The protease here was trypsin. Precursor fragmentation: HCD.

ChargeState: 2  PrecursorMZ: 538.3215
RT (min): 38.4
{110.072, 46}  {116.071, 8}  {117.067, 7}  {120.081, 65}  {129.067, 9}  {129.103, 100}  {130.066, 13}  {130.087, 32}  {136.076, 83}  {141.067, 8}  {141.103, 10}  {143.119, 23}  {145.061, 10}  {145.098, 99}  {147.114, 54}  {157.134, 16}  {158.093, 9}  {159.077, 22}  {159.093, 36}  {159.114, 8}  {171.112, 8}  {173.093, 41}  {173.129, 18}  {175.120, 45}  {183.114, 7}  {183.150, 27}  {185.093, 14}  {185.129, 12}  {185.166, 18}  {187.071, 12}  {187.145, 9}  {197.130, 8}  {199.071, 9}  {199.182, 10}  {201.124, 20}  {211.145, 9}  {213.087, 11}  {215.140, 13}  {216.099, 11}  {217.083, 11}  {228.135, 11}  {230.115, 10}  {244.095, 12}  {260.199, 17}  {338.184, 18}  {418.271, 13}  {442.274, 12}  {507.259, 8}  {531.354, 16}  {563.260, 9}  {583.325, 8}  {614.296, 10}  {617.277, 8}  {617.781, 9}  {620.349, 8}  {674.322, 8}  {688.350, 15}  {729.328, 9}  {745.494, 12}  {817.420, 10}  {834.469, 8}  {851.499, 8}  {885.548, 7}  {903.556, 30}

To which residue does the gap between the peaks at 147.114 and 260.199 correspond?
The observed gap, 113.085, agrees with the residue mass of leucine or isoleucine (L/I), 113.084.

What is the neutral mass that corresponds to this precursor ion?
1074.628 Da, the result of (m/z minus 1.00728) times 2.

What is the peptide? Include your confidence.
{"TAGTTILSAIK": "99%"}

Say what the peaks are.
129.103	y1-H2O
145.098	a2
147.114	y1
173.093	b2
130.087	y1-NH3
903.556	y9
260.199	y2
531.354	y5
418.271	y4
745.494	y7
230.115	b3
885.548	y9-H2O

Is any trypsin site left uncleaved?
Missed sites: 0.

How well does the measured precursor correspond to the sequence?
The m/z should be 538.3215 in theory, so the error is 0.0 ppm.

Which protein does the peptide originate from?
Beta-glucosidase (CFC21_067676, A0A9R1H873), residues 464 to 474 (shared; other genes: 6).

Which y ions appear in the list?
y1, y2, y4, y5, y7 and y9.